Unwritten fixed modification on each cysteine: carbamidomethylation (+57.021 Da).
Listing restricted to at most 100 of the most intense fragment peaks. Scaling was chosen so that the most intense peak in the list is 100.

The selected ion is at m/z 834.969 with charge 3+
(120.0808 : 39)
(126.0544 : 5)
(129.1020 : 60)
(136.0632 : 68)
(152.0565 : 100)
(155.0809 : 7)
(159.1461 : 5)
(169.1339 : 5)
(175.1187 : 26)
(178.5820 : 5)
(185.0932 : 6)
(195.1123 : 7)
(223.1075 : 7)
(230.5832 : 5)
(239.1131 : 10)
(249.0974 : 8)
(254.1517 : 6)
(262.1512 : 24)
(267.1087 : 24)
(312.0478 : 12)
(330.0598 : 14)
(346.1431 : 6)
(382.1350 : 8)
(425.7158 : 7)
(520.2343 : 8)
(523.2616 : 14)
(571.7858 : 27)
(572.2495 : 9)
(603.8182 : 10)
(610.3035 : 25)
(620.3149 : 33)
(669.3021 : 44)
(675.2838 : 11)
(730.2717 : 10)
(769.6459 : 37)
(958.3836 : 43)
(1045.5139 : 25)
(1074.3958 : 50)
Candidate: HEDFSGGIDFKGS(+79.97)S(+79.97)DDEEESR (0.85)
Monoisotopic mass: 2501.8898 Da
Share of listed intensity explained: 25%
Bonds covered: 7 of 20
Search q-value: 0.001
Assignments: [(175.12, "y1"), (262.15, "y2"), (520.23, "y4"), (267.11, "b2"), (382.14, "b3"), (730.27, "b7"), (958.38, "b9"), (249.10, "b2-H2O"), (239.11, "a2"), (120.08, "F immonium")]

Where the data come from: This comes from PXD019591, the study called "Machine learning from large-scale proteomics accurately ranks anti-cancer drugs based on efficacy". The biological source of the sample is Homo sapiens. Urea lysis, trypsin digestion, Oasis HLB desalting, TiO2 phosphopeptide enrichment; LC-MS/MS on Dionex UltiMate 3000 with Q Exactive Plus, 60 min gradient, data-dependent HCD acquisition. The sample: material: cancer cell line. The proteins were cleaved with trypsin. Analysis was carried out on Q Exactive Plus.